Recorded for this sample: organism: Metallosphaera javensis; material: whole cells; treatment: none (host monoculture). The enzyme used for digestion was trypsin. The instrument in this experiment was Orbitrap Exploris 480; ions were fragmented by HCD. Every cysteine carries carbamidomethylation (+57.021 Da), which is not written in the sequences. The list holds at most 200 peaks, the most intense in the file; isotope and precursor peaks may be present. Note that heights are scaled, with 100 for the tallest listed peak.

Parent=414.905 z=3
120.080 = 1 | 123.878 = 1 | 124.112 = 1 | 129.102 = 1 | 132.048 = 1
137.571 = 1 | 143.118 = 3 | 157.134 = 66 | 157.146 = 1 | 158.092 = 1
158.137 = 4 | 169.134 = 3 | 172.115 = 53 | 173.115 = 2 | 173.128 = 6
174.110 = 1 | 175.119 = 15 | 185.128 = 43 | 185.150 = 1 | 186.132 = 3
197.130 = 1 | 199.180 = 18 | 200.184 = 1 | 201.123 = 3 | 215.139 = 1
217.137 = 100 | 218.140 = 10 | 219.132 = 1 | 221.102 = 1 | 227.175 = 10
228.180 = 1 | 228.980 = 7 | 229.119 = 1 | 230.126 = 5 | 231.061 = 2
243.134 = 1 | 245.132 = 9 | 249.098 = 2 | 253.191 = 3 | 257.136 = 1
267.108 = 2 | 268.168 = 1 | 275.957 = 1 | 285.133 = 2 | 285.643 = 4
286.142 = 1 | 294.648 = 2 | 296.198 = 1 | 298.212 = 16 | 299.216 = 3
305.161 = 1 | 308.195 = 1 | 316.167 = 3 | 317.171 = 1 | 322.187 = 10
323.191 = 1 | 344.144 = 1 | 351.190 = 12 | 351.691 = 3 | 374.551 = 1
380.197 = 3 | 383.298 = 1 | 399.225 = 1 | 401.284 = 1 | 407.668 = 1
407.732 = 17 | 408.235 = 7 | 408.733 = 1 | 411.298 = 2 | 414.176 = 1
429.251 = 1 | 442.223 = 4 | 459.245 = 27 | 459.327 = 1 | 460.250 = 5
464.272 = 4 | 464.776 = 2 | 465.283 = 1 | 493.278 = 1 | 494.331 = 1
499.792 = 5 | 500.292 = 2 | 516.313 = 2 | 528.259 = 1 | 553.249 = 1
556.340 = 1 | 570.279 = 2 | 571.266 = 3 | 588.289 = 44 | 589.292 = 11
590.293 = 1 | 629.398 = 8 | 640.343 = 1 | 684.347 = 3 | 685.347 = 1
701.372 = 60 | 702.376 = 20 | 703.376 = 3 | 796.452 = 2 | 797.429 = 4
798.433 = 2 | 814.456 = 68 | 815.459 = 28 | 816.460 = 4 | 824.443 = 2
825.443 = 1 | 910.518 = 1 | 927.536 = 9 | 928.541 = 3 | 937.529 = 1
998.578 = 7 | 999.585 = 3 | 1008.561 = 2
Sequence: MIAILLEHFR [confident, 99%]
Modified residues: none | Chemical formula: C58H95N15O13S | Calculated monoisotopic mass: 1241.6954 Da | Share of listed intensity explained: 85% | Neutral mass: 1241.693 Da | Order not shown by the fragments: none
Matched peaks: 175.119 y_1, 322.187 y_2, 459.245 y_3, 230.126 y_3++, 588.289 y_4, 294.648 y_4++, 701.372 y_5, 351.190 y_5++, 814.456 y_6, 407.732 y_6++, 927.536 y_7, 464.272 y_7++, 998.578 y_8, 499.792 y_8++, 556.340 y_9++, 245.132 b_2, 316.167 b_3, 429.251 b_4, 158.092 y_1-NH3, 305.161 y_2-NH3, 442.223 y_3-NH3, 570.279 y_4-H2O, 571.266 y_4-NH3, 285.643 y_4-H2O++, 684.347 y_5-NH3, 796.452 y_6-H2O, 797.429 y_6-NH3, 910.518 y_7-NH3, 217.137 a_2, 157.134 int IA-CO, 185.128 int IA, 199.180 int IL-CO, 215.139 int LE-CO, 227.175 int IL, 243.134 int LE, 249.098 int EH-H2O, 267.108 int EH, 285.133 int HF, 298.212 int IAI, 411.298 int IAIL, 414.176 int EHF, 493.278 int LLEH, 120.080 immonium F, 158.137 int IA-CO M+1, 186.132 int IA M+1, 200.184 int IL-CO M+1, 218.140 a_2 M+1, 228.180 int IL M+1, 286.142 y_4-H2O++ M+1, 299.216 int IAI M+1, 317.171 b_3 M+1, 323.191 y_2 M+1, 351.691 y_5++ M+1, 408.235 y_6++ M+1, 408.733 y_6++ M+2, 460.250 y_3 M+1, 464.776 y_7++ M+1, 500.292 y_8++ M+1, 589.292 y_4 M+1, 590.293 y_4 M+2, 685.347 y_5-NH3 M+1, 702.376 y_5 M+1, 703.376 y_5 M+2, 798.433 y_6-NH3 M+1, 815.459 y_6 M+1, 816.460 y_6 M+2, 928.541 y_7 M+1, 999.585 y_8 M+1